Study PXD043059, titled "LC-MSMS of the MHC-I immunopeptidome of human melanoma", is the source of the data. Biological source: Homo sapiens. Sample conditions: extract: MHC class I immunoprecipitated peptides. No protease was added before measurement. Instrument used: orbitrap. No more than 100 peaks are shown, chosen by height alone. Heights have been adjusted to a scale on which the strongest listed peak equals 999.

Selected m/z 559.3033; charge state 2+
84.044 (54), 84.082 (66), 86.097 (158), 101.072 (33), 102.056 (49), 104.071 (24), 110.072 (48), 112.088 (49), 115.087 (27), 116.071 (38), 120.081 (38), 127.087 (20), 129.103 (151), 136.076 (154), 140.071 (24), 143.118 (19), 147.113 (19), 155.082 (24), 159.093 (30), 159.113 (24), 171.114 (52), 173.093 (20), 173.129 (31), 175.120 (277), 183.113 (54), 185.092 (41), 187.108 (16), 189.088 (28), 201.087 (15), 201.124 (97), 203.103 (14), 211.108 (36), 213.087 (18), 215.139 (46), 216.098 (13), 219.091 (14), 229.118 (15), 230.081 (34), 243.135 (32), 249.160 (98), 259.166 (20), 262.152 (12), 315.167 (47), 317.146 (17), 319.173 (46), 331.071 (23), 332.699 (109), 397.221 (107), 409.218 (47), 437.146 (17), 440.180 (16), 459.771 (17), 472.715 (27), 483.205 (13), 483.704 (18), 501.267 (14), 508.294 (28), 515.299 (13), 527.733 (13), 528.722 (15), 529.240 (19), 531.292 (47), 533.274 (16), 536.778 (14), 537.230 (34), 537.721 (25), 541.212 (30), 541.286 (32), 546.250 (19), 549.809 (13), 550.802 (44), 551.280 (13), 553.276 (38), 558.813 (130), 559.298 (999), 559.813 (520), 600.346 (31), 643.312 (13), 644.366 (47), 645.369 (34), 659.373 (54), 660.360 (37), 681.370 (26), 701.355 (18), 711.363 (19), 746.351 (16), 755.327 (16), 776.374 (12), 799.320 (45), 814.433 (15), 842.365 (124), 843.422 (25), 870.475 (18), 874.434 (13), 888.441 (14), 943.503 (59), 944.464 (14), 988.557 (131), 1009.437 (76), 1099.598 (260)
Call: ETSRLNIER
Conf.: 98%
Not ruled out: none close
Elemental formula: C45H80N16O17 | Calculated monoisotopic mass: 1116.5887 Da | Precursor mass error: +3.0 ppm | Share of listed intensity explained: 17% | Protein: Cryptochrome-2 (CRY2, Q49AN0) | Position in protein: 494-502 | Taxon: Homo sapiens | Precursor neutral mass: 1116.592 Da | Stretches of unproven order: T2-R4
Interpreted peaks: y1 at 175.120; y4 at 531.292; y5 at 644.366; y8 at 988.557; b6 at 701.355; b7 at 814.433; b8 at 943.503; y7-NH3 at 870.475; b2-H2O at 213.087; a1 at 102.056; a2 at 203.103; immonium E-H2O at 84.044; immonium L/I at 86.097; immonium R-NH3 at 112.088; y5 iso1 at 645.369